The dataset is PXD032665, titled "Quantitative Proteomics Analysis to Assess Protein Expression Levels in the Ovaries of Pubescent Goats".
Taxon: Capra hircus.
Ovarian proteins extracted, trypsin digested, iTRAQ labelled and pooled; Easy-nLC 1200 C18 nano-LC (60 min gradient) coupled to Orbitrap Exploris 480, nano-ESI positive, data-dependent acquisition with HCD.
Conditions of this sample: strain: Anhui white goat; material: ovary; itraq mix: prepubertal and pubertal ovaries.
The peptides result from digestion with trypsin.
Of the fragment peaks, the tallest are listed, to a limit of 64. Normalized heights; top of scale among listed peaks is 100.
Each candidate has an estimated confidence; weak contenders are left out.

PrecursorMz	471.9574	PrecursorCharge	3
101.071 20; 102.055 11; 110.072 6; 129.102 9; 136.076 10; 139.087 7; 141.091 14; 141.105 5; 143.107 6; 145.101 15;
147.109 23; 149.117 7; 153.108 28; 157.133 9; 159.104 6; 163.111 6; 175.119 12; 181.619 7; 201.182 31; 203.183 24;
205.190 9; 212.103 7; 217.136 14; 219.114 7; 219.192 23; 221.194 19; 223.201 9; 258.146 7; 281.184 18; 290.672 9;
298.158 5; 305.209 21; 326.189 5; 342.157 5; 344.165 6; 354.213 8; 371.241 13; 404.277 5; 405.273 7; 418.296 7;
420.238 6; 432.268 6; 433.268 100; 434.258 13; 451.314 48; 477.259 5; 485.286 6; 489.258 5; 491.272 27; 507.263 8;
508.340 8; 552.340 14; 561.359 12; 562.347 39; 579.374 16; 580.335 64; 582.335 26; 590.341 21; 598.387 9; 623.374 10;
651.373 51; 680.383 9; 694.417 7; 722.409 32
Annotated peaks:
imm Q: 101.071
cleaved tag: 305.209
a1: 405.273
b1: 433.268
y1: 451.314
a2: 552.340
y2-H2O: 561.359
y2-NH3: 562.347
y2: 579.374
b2: 580.335
a3: 623.374
b3: 651.373
a4: 694.417
b4: 722.409
Candidate peptides:
1) (itraq8)-QFAAIQK(itraq8) | high
Modifications: an iTRAQ 8-plex tag on the N-terminus and an iTRAQ 8-plex tag on K7; Elemental formula: C51[13C]14H108N16[15N]2O16; Explained intensity: 44%; Backbone bonds with an ion: 6 of 6; Precursor neutral mass: 1412.850 Da; Stretches of unproven order: none